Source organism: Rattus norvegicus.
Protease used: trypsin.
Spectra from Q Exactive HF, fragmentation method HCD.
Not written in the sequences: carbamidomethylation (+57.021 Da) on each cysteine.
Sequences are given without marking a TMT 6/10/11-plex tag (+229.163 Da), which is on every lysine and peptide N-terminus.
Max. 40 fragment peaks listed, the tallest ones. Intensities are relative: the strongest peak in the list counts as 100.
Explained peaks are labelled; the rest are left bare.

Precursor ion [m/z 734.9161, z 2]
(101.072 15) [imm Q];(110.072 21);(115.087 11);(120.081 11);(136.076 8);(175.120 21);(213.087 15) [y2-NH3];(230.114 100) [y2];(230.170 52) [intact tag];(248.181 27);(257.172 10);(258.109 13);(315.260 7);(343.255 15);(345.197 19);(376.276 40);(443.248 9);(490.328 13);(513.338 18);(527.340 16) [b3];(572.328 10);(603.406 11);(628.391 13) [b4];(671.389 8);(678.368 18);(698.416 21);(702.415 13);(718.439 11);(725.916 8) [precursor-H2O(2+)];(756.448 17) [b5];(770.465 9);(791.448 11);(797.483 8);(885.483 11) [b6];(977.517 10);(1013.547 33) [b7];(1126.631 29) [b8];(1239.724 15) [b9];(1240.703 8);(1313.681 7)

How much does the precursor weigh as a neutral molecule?
Using (m/z − 1.00728) × 2, the mass is 1467.818 Da.

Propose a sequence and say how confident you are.
  SPLTQEQLIPN: near certain, 99%

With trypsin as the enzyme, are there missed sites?
No site was missed.